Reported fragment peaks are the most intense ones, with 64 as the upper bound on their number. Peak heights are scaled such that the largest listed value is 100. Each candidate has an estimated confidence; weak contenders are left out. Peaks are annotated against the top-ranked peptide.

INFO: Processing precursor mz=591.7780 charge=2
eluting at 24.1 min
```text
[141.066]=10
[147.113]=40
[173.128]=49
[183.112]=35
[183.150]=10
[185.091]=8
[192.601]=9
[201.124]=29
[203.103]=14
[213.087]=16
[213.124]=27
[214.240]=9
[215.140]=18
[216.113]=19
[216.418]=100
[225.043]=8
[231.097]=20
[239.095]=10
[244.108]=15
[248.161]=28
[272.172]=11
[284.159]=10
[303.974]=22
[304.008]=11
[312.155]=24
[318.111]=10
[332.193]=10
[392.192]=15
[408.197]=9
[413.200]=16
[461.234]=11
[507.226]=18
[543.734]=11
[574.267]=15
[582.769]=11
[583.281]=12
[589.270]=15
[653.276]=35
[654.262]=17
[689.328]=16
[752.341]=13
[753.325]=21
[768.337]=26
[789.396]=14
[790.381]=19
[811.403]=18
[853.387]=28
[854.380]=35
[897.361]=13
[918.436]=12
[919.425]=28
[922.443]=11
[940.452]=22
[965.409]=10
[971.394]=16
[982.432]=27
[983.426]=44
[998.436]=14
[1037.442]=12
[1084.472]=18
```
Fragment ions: y1 = 147.11; y4 = 392.19; y6 = 653.28; y7 = 752.34; y8 = 853.39; y9 = 982.43; b2 = 201.12; y8-CH4SO = 789.40; y9-CH4SO = 918.44; y9-NH3 = 965.41; b2-H2O = 183.11; b3-H2O = 312.16; b4-H2O = 413.20; a2 = 173.13; parent-H2O 2+ = 582.77
Peptide: VTETVM[+15.9949]NGGMK (low, 50%) or VTETVMNGGM[+15.9949]K (low, 45%)
Protein: Protein phosphatase 6 regulatory subunit 3 (PPP6R3, A0A3Q1MMR9); Residues: 789-799; Observed mass: 1181.541 Da

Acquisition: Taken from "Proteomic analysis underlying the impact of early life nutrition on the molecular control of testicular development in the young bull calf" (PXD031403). Sampled organism(s): Bos taurus. The sample: material: testes parenchyma. Protein cleavage by trypsin. Fragmentation was carried out by HCD, with Q Exactive as the instrument.